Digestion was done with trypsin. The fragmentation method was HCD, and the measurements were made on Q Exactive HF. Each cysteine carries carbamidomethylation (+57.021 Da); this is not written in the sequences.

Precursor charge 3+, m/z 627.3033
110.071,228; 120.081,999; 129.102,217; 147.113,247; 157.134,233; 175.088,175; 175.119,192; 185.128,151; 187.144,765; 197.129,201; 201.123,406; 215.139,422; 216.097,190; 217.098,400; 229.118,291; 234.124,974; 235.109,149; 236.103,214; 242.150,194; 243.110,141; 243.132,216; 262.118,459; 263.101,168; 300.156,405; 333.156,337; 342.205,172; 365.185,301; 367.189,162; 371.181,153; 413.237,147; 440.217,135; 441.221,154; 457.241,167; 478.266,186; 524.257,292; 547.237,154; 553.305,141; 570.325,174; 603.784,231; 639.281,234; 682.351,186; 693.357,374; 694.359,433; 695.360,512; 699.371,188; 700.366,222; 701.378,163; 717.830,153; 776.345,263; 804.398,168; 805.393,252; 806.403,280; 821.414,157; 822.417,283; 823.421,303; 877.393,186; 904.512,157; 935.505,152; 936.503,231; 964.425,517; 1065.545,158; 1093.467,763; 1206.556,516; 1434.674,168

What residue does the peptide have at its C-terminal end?
It is arginine (R).

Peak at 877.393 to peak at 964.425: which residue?
A difference of 87.032 is observed; it matches serine (S), residue mass 87.032.

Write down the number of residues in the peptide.
Residues: 15.

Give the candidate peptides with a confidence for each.
1) NFAIDIIESTHDYWR, probability 0.99

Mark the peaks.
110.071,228 immonium H; 120.081,999 immonium F; 129.102,217 none; 147.113,247 none; 157.134,233 none; 175.088,175 none; 175.119,192 y1; 185.128,151 none; 187.144,765 none; 197.129,201 none; 201.123,406 none; 215.139,422 none; 216.097,190 none; 217.098,400 none; 229.118,291 none; 234.124,974 a2; 235.109,149 none; 236.103,214 none; 242.150,194 none; 243.110,141 none; 243.132,216 none; 262.118,459 b2; 263.101,168 none; 300.156,405 AID internal; 333.156,337 b3; 342.205,172 none; 365.185,301 none; 367.189,162 none; 371.181,153 none; 413.237,147 AIDI internal; 440.217,135 none; 441.221,154 none; 457.241,167 none; 478.266,186 none; 524.257,292 y3; 547.237,154 y8++; 553.305,141 none; 570.325,174 none; 603.784,231 y9++; 639.281,234 y4; 682.351,186 none; 693.357,374 none; 694.359,433 none; 695.360,512 none; 699.371,188 none; 700.366,222 none; 701.378,163 none; 717.830,153 y11++; 776.345,263 y5; 804.398,168 none; 805.393,252 none; 806.403,280 none; 821.414,157 none; 822.417,283 none; 823.421,303 none; 877.393,186 y6; 904.512,157 none; 935.505,152 none; 936.503,231 none; 964.425,517 y7; 1065.545,158 none; 1093.467,763 y8; 1206.556,516 y9; 1434.674,168 y11

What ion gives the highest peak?
The ion immonium F accounts for m/z 120.081: the immonium ion of phenylalanine.

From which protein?
Inorganic pyrophosphatase (PPA1, P37980), residues 214 to 228.